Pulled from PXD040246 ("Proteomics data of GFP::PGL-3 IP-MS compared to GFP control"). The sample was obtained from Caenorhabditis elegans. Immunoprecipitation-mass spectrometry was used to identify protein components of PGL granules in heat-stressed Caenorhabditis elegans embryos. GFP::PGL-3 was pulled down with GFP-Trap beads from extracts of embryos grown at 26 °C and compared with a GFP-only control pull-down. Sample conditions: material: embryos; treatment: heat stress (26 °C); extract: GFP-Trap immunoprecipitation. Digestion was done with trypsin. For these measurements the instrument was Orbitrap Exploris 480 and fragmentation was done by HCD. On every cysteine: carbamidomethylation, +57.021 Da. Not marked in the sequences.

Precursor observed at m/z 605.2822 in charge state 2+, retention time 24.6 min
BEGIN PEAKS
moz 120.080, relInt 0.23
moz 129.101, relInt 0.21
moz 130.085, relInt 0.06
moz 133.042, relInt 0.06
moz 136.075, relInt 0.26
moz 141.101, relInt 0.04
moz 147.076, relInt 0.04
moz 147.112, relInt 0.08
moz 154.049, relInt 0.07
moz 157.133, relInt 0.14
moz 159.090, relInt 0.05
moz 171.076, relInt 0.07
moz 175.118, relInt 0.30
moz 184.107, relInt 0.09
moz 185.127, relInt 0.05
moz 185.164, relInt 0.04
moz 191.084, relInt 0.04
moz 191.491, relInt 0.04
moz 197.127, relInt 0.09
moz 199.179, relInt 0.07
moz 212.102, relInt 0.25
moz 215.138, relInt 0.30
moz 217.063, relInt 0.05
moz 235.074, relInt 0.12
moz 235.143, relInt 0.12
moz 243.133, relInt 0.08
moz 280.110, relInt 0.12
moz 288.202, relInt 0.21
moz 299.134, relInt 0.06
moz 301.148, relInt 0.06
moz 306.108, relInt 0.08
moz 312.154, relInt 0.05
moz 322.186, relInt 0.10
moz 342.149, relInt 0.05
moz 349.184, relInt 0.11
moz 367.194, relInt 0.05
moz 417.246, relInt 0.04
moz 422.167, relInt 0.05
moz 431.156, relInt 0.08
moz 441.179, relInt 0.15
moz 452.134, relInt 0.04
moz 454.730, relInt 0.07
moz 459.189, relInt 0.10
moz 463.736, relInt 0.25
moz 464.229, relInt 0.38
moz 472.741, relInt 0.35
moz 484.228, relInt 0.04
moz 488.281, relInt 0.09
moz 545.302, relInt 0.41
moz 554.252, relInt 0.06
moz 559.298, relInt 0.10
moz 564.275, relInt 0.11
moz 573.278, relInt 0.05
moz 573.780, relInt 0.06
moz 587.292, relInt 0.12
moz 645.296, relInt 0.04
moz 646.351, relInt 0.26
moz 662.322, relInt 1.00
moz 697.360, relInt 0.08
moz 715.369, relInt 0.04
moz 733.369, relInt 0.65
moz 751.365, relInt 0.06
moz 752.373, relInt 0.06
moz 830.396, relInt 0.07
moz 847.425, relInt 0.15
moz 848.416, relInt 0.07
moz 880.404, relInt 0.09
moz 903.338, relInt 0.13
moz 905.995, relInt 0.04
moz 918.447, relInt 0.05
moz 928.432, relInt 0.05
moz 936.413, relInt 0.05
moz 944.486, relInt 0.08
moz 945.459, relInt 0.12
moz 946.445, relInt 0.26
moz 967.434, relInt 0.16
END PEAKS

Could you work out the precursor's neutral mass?
1208.550 Da, obtained as 2 × (m/z − 1.00728).

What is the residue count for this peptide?
11 residues in total.

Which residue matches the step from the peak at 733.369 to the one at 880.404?
Subtraction gives 147.035, which matches the residue mass of methionine (M) with oxidation (147.035).

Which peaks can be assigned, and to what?
y1 175.118 | y2 322.186 | y6 662.322 | y7 733.369 | y8 880.404 | y9 967.434 | y9++ 484.228 | b2 243.133 | b6 645.296 | b3-H2O 312.154 | b4-H2O 459.189 | a2 215.138 | F immonium 120.080

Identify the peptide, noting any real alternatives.
ELSM[Oxidation]APGGEFR, secure, 99%